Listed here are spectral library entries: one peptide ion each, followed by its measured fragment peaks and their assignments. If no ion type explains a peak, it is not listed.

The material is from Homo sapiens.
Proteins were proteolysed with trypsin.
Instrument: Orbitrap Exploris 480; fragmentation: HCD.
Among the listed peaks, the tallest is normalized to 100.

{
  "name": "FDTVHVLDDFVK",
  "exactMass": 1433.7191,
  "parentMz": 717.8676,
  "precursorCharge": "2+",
  "peaks": [[120.0809,100,"imm(F)"],[129.1023,52,"y1-18"],[130.0863,52,"y1-17"],[147.1129,77,"y1"],[209.1397,16,"internal-VH-28"],[235.1074,22,"a2"],[237.1350,28,"internal-VH"],[246.1815,30,"y2"],[263.1026,61,"b2"],[338.1823,12,"internal-TVH"],[346.1397,42,"b3-18"],[364.1503,49,"b3"],[393.2505,17,"y3"],[453.2112,11,"internal-DTVH"],[465.2462,12,"internal-HVLD"],[486.7607,74,"y8^2"],[508.2773,23,"y4"],[572.2846,22,"a5"],[586.8196,16,"y10^2"],[600.2771,43,"b5"],[623.3035,14,"y5"],[644.3311,7,"y11^2"],[671.3493,11,"a6"],[699.3483,63,"b6"],[736.3890,65,"y6"],[812.4354,12,"b7"],[835.4547,59,"y7"],[927.4548,14,"b8"],[972.5165,84,"y8"],[1042.4854,53,"b9"],[1071.5876,8,"y9"],[1161.5551,13,"a10"],[1189.5516,31,"b10"],[1288.6284,6,"b11"]]
}
Probability: 99%

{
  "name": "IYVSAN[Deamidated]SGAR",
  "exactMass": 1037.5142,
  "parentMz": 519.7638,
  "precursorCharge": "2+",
  "peaks": [[136.0757,89,"imm(Y)"],[175.1189,13,"y1"],[187.1075,5,"internal-VS"],[249.1596,100,"a2"],[277.1546,57,"b2"],[303.1780,3,"y3"],[390.2095,86,"y4"],[487.2253,4,"y5-18"],[488.2086,5,"y5-17"],[505.2362,31,"y5"],[576.2735,20,"y6"],[645.2951,3,"y7-18"],[646.2769,2,"y7-17"],[663.3060,78,"y7"],[744.3645,3,"y8-18"],[745.3533,2,"y8-17"],[762.3742,91,"y8"],[907.4294,1,"y9-18"],[925.4374,23,"y9"]]
}
Probability: 99%

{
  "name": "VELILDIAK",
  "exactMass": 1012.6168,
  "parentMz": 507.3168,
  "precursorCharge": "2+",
  "peaks": [[129.1026,46,"y1-18"],[147.1129,40,"y1"],[199.1810,51,"internal-LI-28"],[201.1234,92,"a2"],[218.1501,20,"y2"],[227.1761,33,"internal-LI"],[229.1186,100,"b2"],[243.1336,18,"internal-EL"],[331.2349,26,"y3"],[342.2029,43,"b3"],[446.2650,17,"y4"],[455.2877,45,"b4"],[559.3464,50,"y5"],[672.4308,58,"y6"],[785.5155,63,"y7"],[914.5507,37,"y8"]]
}
Probability: 99%

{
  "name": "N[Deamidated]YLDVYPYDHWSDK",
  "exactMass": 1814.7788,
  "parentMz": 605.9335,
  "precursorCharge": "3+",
  "peaks": [[129.1024,10,"y1-18"],[130.0865,5,"y1-17"],[136.0759,89,"imm(Y)"],[147.1131,9,"y1"],[187.1078,15,"internal-DV-28"],[215.1028,10,"internal-DV"],[229.1184,13,"internal-LD"],[251.1028,100,"a2"],[279.0977,23,"b2"],[324.1453,3,"internal-HW"],[328.1871,11,"internal-LDV"],[349.1725,5,"y3"],[376.1501,4,"internal-PYD"],[392.1832,3,"b3"],[416.1561,2,"internal-YDH"],[513.2100,5,"internal-PYDH"],[515.2228,4,"y8-18^2"],[524.2305,36,"y8^2"],[535.2515,7,"y4"],[672.3108,12,"y5"],[699.2909,8,"internal-PYDHW"],[786.3200,2,"internal-PYDHWS"],[787.3367,11,"y6"],[950.4013,12,"y7"],[1047.4542,47,"y8"],[1210.5184,7,"y9"],[1309.5853,1,"y10"]]
}
Probability: 98%

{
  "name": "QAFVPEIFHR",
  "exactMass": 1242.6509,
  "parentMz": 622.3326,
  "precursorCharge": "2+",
  "peaks": [[120.0807,45,"imm(F)"],[172.1078,15,"a2"],[175.1188,17,"y1"],[182.0923,19,"b2-18"],[200.1027,19,"b2"],[227.1026,5,"internal-PE"],[295.1502,2,"y2-17"],[312.1769,3,"y2"],[329.1605,14,"b3-18"],[330.1442,9,"b3-17"],[347.1708,27,"b3"],[399.7157,14,"y6^2"],[428.2289,5,"b4-18"],[459.2461,5,"y3"],[572.3299,11,"y4"],[613.3264,5,"parent-18^2"],[624.3132,2,"internal-PEIFH"],[701.3716,4,"y5"],[781.3997,7,"y6-17"],[798.4250,100,"y6"],[897.4930,12,"y7"],[1027.5334,1,"y8-17"],[1044.5612,18,"y8"],[1115.5964,4,"y9"]]
}
Probability: 99%